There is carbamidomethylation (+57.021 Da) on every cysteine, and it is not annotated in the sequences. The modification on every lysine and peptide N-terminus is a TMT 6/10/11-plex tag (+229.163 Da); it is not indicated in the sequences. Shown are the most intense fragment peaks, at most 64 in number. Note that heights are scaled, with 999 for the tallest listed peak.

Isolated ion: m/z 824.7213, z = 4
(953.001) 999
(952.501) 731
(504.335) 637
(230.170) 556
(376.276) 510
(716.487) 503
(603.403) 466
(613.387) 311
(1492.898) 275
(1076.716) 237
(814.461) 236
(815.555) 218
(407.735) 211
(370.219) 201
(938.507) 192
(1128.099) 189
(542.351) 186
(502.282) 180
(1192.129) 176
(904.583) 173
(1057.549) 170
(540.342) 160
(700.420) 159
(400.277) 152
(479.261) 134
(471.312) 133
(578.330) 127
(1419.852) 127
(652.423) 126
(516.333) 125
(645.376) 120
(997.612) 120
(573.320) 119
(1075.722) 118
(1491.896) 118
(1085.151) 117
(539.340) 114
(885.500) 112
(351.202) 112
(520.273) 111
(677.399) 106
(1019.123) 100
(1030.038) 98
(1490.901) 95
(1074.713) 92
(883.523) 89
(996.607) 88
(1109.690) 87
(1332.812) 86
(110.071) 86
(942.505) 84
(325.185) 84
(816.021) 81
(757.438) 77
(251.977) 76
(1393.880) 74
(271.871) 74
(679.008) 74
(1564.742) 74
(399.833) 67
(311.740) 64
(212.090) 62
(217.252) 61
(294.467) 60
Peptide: AVAAASGGAGDAMETGKPGPVQVVLVQK 99%
Chemical formula: C136[13C]12H250N35[15N]3O43S; Precursor mass error: -0.5 ppm; Cleavages seen: 16 of 27; Source protein: GB1/RHD3-type G domain-containing protein (ATL3, A0ABI8AGG4); Protein positions: 7-34; Protein's organism: Felis catus; Residues whose order the peaks leave open: A1-V2, G10-D11, A12-M13, E14-K17, P18-V23
Fragment ions:
whole tag	230.170
internal PVQ	325.185
internal PGPV	351.202
y1	376.276
b2	400.277
b3	471.312
internal PGPVQ	479.261
y2	504.335
internal TGK	516.333
b4	542.351
internal PGPVQV	578.330
y3	603.403
b5	613.387
internal ETGK	645.376
b6	700.420
y4	716.487
b7	757.438
b8	814.461
y5	815.555
b9	885.500
b17^2+	952.501
b17^2+ M+1	953.001
y15^2+	1019.123
b11	1057.549

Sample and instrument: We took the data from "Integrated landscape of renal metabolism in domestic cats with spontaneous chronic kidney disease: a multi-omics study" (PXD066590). Source species: Felis catus. Sample details: material: kidney medulla. Cleavage enzyme: trypsin. Measurements were performed with Orbitrap Fusion Lumos as the instrument.